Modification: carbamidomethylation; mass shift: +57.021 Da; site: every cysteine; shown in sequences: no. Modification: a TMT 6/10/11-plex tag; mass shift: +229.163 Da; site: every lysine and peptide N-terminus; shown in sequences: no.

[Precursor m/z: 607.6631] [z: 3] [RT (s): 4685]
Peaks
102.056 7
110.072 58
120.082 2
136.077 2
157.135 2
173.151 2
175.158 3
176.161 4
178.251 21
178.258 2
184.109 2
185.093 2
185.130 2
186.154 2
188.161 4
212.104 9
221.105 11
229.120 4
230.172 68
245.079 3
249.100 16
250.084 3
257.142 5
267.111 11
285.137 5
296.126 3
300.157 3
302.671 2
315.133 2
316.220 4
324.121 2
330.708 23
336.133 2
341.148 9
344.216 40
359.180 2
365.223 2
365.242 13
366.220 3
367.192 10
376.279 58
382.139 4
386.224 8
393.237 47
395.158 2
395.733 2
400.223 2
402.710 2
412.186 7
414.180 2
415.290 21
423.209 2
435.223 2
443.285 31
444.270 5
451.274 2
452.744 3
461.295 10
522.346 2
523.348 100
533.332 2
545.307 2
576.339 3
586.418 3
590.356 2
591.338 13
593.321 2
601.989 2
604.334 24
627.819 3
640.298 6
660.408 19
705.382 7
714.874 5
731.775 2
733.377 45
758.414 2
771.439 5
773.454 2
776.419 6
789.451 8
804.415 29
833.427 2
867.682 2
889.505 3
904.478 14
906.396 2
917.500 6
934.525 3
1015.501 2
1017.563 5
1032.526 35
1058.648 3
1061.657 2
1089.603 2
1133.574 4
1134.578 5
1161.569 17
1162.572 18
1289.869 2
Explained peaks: 376.28 (y1), 523.35 (y2), 660.41 (y3), 330.71 (y3^2), 789.45 (y4), 904.48 (y5), 452.74 (y5^2), 1017.56 (y6), 714.87 (y10^2), 393.24 (b1), 604.33 (b3), 733.38 (b4), 804.42 (b5), 917.50 (b6), 1032.53 (b7), 1161.57 (b8), 771.44 (y4-18), 386.22 (y4-18^2), 1015.50 (b7-17), 365.24 (a1), 576.34 (a3), 705.38 (a4), 776.42 (a5), 889.51 (a6), 1133.57 (a8), 601.99 (prec-17^3), 157.14 (int. AL-28), 184.11 (int. PN-28), 185.13 (int. AL), 212.10 (int. PN), 229.12 (int. LD), 245.08 (int. DE), 249.10 (int. EH-18), 257.14 (int. HF-28), 267.11 (int. EH), 285.14 (int. HF), 300.16 (int. ALD), 315.13 (int. NEA), 341.15 (int. PNE), 382.14 (int. DEH), 412.19 (int. PNEA), 414.18 (int. EHF), 640.30 (int. PNEALD), 102.06 (immonium E), 110.07 (immonium H), 120.08 (immonium F), 136.08 (immonium Y), 230.17 (cleaved tag), 1134.58 (a8 isotope), 1162.57 (b8 isotope)
Leading candidate: YPNEALDEHFK
ID confidence: very strong
Mods: only the fixed ones; Share of listed intensity explained: 74%; Cleavages seen: 9 of 10; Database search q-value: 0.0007; Protein: 3-demethylubiquinone-9 3-methyltransferase (Dhaf_1593, B8FPB7); Protein's organism: Desulfitobacterium hafniense; Neutral mass: 1819.967 Da; Stretches of unproven order: P2-N3

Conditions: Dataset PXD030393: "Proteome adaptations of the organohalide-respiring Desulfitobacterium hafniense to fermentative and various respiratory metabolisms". The sample is from Desulfitobacterium hafniense DCB-2. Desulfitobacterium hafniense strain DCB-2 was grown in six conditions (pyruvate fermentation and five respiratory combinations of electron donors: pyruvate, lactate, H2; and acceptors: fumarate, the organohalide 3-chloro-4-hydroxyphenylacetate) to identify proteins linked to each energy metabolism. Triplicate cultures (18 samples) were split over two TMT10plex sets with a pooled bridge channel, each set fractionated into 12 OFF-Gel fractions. Conditions of this sample: strain: DCB-2; material: cells; extract: OFF-Gel peptide fraction; fraction: 03. Peptides were generated by digestion with trypsin. Precursors were fragmented using HCD; instrument: Orbitrap Fusion Lumos.